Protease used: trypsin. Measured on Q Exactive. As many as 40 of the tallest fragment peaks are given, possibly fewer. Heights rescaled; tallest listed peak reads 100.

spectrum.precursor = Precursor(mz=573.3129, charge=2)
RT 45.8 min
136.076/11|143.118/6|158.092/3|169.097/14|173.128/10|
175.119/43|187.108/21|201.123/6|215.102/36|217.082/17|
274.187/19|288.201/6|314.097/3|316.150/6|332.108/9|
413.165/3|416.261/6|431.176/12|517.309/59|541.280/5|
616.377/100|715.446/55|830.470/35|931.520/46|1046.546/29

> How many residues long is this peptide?
Residue count: 10.

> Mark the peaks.
175.119: y1+
288.201: y2+
416.261: y3+
517.309: y4+
616.377: y5+
715.446: y6+
830.470: y7+
931.520: y8+
1046.546: y9+
215.102: b2+
316.150: b3+
431.176: b4+
158.092: y1-NH3+
413.165: b4-H2O+
187.108: a2+
173.128: internal-VT-CO
201.123: internal-VT
217.082: internal-DT
314.097: internal-DTN[Deamidated]-H2O
332.108: internal-DTN[Deamidated]

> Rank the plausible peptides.
VDTN[Deamidated]VVTQIR
Match confidence: confident

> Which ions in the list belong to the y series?
y1, y2, y3, y4, y5, y6, y7, y8 and y9.

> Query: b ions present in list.
b2, b3 and b4.

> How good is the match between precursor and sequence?
Theory gives m/z 573.3117; the error is then +2.1 ppm.